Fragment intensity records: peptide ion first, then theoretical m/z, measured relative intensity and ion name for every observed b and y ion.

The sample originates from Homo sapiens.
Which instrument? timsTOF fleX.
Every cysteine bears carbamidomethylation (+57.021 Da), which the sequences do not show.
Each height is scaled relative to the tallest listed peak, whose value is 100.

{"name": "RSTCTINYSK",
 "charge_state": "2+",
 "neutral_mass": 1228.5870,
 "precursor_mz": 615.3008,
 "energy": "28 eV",
 "mz": [833.393, 606.266, 719.350, 996.457, 511.251, 505.219],
 "intensity": [100, 96, 81, 68, 45, 42],
 "label": ["b7+", "b5+", "b6+", "b8+", "y4+", "b4+"]}

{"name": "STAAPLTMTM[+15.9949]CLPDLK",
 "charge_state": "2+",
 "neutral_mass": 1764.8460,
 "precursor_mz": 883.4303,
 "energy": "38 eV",
 "mz": [428.214, 541.298, 773.386, 472.277, 1338.647, 1021.469, 1225.562, 874.434, 993.474, 642.346, 1435.699, 745.391, 1294.584, 1124.515, 260.124, 331.161],
 "intensity": [100, 100, 96, 64, 55, 53, 51, 49, 46, 45, 39, 37, 32, 28, 13, 12],
 "label": ["b5+", "b6+", "b8+", "y4+", "y11+", "b10+", "y10+", "b9+", "y8+", "b7+", "y12+", "y6+", "b12+", "y9+", "b3+", "b4+"]}

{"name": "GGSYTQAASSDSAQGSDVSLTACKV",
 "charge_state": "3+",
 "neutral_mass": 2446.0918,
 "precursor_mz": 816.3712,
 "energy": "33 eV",
 "mz": [632.814, 477.249, 406.212, 578.297, 769.362, 736.326, 927.431, 691.381, 812.878, 665.289, 856.394, 568.784, 1136.562, 877.481, 594.252, 891.912, 778.413, 1264.620, 1025.417, 466.193, 1112.449, 1079.540, 823.358, 992.508, 1041.984],
 "intensity": [100, 99, 94, 87, 83, 82, 78, 70, 70, 64, 60, 58, 57, 54, 53, 53, 48, 41, 37, 34, 33, 26, 25, 23, 11],
 "label": ["y12++", "y4+", "y3+", "y5+", "y15++", "b8+", "y19++", "y6+", "y16++", "b7+", "y17++", "y11++", "y11+", "y8+", "b6+", "y18++", "y7+", "y12+", "b11+", "b5+", "b12+", "y10+", "b9+", "y9+", "y21++"]}

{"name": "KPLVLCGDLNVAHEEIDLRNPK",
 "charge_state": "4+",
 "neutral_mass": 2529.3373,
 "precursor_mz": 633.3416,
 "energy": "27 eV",
 "mz": [625.828, 551.392, 438.307, 1250.649, 883.471, 742.421],
 "intensity": [100, 85, 67, 38, 37, 29],
 "label": ["y10++", "b5+", "b4+", "y10+", "b8+", "y6+"]}

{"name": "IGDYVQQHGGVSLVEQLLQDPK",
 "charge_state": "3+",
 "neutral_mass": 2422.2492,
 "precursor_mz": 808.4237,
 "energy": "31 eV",
 "mz": [841.478, 727.375, 621.299, 677.841, 855.926, 988.034, 499.738, 810.441, 791.897, 577.783, 912.468, 938.500, 969.010, 449.203, 535.298, 600.335, 1241.591, 1154.559, 487.251, 941.448, 286.140, 970.520, 1269.705, 1069.589, 1033.039, 1090.553, 713.401, 359.193, 1069.566, 713.419, 548.271, 676.330, 1127.079, 1155.590, 1182.673, 1055.490],
 "intensity": [100, 97, 97, 95, 83, 76, 74, 74, 66, 65, 65, 64, 60, 59, 57, 56, 54, 53, 50, 49, 48, 47, 45, 44, 44, 41, 37, 32, 31, 30, 26, 19, 19, 19, 19, 18],
 "label": ["y7+", "b14++", "b12++", "b13++", "b16++", "y18++", "b9++", "y15++", "b15++", "b11++", "b17++", "y17++", "b18++", "b4+", "y9++", "y5+", "b12+", "b11+", "y4+", "b8+", "b3+", "y8+", "y11+", "y9+", "b19++", "b20++", "y13++", "y3+", "y19++", "y6+", "b5+", "b6+", "y20++", "y21++", "y10+", "b10+"]}

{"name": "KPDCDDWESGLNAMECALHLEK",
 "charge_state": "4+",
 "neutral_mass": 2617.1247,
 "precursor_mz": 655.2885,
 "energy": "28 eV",
 "mz": [731.266, 743.363, 786.879, 851.400, 500.250, 917.346, 870.450, 1046.388, 616.240, 526.298, 595.725, 714.852, 1190.442, 710.420],
 "intensity": [100, 96, 88, 81, 78, 72, 67, 62, 61, 60, 38, 36, 33, 26],
 "label": ["b6+", "y13++", "y14++", "y15++", "y8++", "b7+", "y7+", "b8+", "b5+", "y4+", "b10++", "y12++", "b10+", "y6+"]}

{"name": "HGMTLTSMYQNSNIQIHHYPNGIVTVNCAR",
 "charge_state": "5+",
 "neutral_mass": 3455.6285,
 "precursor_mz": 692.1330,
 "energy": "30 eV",
 "mz": [728.340, 720.346, 410.211, 619.298, 632.776, 540.260, 1154.074, 859.380, 910.427, 427.176, 978.956, 819.414, 326.128, 932.498, 939.973, 1022.443, 819.402, 430.194, 520.230, 1047.486, 1200.615, 641.308, 511.725, 1526.232],
 "intensity": [100, 79, 70, 67, 57, 50, 49, 49, 46, 46, 41, 37, 32, 29, 28, 25, 20, 19, 19, 18, 16, 11, 6, 6],
 "label": ["b7+", "y6+", "y7++", "y5+", "b11++", "b5+", "y20++", "b8+", "b16++", "b4+", "b17++", "y7+", "b3+", "y8+", "y16++", "b9+", "y14++", "b8++", "y4+", "b18++", "y11+", "b6+", "b9++", "b27++"]}

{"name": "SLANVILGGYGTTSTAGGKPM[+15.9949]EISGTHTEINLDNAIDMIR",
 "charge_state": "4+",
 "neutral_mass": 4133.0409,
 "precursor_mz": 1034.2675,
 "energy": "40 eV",
 "mz": [711.440, 485.272, 1193.573, 598.356, 647.354, 947.461, 832.435, 768.461, 386.203, 718.392, 1359.674],
 "intensity": [100, 87, 86, 71, 54, 42, 41, 35, 31, 23, 9],
 "label": ["b7+", "b5+", "y21++", "b6+", "y5+", "y8+", "y7+", "b8+", "b4+", "y6+", "b28++"]}

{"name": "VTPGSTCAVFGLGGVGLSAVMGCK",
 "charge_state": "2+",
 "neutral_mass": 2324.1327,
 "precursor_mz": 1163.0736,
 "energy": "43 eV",
 "mz": [665.311, 873.413, 1078.538, 1135.560, 774.345, 922.448, 594.274],
 "intensity": [100, 94, 67, 60, 58, 53, 35],
 "label": ["y6+", "b9+", "y11+", "y12+", "b8+", "y9+", "y5+"]}

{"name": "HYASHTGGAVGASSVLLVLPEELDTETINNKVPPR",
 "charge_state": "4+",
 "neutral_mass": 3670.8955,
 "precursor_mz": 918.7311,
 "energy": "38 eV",
 "mz": [519.741, 1145.636, 804.910, 598.776, 910.986, 926.476, 555.260, 854.444, 748.368, 1089.094, 983.018, 691.826, 1346.232, 1024.034, 824.474, 981.454, 1038.475, 710.431, 1032.552],
 "intensity": [100, 77, 74, 68, 67, 67, 66, 65, 62, 55, 52, 46, 45, 42, 37, 32, 28, 26, 18],
 "label": ["b11++", "y20++", "b17++", "b13++", "b19++", "y16++", "b12++", "b18++", "b16++", "y19++", "y17++", "b15++", "y25++", "b21++", "y7+", "b10+", "b11+", "y6+", "y18++"]}

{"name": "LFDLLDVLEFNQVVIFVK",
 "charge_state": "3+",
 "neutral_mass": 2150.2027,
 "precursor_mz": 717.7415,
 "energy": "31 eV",
 "mz": [1205.645, 602.355, 717.382, 816.450, 704.471, 605.402, 1058.577],
 "intensity": [100, 84, 73, 67, 55, 44, 20],
 "label": ["b10+", "b5+", "b6+", "b7+", "y6+", "y5+", "b9+"]}

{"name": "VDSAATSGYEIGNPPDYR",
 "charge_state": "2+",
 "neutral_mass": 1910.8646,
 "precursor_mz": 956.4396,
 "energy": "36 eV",
 "mz": [647.315, 1151.521, 453.209, 1265.564, 444.209, 550.262, 545.257, 632.289, 818.379, 1468.670, 761.358, 852.373, 1223.569, 981.416, 1367.623, 931.463, 1362.617, 1280.591, 338.182, 1094.500, 1060.506],
 "intensity": [100, 92, 86, 79, 71, 71, 69, 68, 60, 57, 55, 45, 41, 31, 31, 30, 21, 13, 11, 11, 10],
 "label": ["y5+", "b12+", "y3+", "b13+", "b5+", "y4+", "b6+", "b7+", "y7+", "y13+", "y6+", "b9+", "y10+", "b10+", "y12+", "y8+", "b14+", "y11+", "y2+", "b11+", "y9+"]}